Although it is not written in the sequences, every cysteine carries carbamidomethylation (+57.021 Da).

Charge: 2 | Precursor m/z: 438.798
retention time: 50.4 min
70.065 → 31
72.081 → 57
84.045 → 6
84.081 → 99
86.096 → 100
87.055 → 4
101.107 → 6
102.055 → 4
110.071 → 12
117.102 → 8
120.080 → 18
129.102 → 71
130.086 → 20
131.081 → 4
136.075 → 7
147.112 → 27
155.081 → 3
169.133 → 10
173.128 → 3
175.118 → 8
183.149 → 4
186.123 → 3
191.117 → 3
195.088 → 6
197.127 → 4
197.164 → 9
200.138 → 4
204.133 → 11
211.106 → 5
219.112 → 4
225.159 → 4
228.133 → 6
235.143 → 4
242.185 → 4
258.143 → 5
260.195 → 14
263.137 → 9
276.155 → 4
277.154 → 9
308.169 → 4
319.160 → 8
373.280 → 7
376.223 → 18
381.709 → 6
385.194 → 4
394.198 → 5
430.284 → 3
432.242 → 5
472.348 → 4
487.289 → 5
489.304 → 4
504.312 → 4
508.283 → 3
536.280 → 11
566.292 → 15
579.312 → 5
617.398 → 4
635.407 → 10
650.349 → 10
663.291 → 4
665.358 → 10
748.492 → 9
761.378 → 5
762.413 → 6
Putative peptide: KLYVLLK
Confidence in the match: near certain
Modifications: none | Calculated mass: 875.5844 Da | Intensity explained: 61% | Measured neutral mass: 875.581 Da | Order taken from the database: none
Marked peaks: immonium V = 72.081, immonium K-NH3 = 84.081, immonium L/I = 86.096, a1 = 101.107, y1-H2O = 129.102, y1-NH3 = 130.086, immonium Y = 136.075, y1 = 147.112, b2-NH3 = 225.159, b2 = 242.185, y2 = 260.195, y3 = 373.280, int LYV = 376.223, precursor-NH3^2 = 430.284, y4 = 472.348, b4-NH3 = 487.289, int LYVL = 489.304, b4 = 504.312, b5 = 617.398, y5 = 635.407, y6 = 748.492

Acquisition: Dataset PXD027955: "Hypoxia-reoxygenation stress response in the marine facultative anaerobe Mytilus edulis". The sample was prepared from Mytilus edulis. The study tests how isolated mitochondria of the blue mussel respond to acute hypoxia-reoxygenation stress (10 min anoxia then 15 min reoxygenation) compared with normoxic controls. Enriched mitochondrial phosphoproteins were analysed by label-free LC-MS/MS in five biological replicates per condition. Digestion protease: trypsin. Instrument for these spectra: Q Exactive.